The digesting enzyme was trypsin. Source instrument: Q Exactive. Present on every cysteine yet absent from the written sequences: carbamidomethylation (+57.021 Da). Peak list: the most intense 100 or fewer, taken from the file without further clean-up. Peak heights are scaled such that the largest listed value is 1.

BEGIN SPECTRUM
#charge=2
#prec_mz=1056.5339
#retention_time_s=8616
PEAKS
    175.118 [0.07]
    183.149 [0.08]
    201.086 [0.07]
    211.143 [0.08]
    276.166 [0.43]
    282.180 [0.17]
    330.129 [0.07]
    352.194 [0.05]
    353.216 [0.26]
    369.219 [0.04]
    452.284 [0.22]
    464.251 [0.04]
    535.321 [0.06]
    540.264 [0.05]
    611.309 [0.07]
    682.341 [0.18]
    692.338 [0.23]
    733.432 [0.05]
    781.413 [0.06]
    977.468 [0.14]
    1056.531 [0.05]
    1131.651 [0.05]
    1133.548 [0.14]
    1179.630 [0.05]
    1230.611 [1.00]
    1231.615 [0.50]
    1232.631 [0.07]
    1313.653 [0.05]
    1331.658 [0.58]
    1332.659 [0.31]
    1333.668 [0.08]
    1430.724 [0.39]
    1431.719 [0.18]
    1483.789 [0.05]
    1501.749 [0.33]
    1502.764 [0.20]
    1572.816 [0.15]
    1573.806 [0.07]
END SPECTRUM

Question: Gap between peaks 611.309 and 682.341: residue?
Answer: The spacing of 71.032 matches alanine (A), whose residue mass is 71.037.

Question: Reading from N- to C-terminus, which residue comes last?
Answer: The residue is arginine (R).

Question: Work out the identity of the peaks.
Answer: 175.118 is y1 | 276.166 is y2 | 692.338 is y6 | 977.468 is y9 | 1133.548 is y11 | 1230.611 is y12 | 1331.658 is y13 | 1430.724 is y14 | 1501.749 is y15 | 1572.816 is y16 | 201.086 is b2 | 330.129 is b3 | 540.264 is b5 | 611.309 is b6 | 682.341 is b7 | 781.413 is b8 | 1313.653 is y13-H2O | 1056.531 is parent++ | 183.149 is internal PL-CO | 211.143 is internal PL | 282.180 is internal PLA | 353.216 is internal PLAA | 452.284 is internal PLAAV | 1231.615 is y12 iso1 | 1332.659 is y13 iso1 | 1333.668 is y13 iso2 | 1431.719 is y14 iso1 | 1502.764 is y15 iso1

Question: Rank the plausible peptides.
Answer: AEEPLAAVTPGVGLDLGMDTR
Certainty: 0.99
Competing matches: none

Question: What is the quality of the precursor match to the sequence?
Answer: That is an error of -1.7 ppm, since the calculated m/z is 1056.5357.

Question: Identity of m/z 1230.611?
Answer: m/z 1230.611 is identified as y12, representing the last 12 residues (PGVGLDLGMDTR), charge 1+.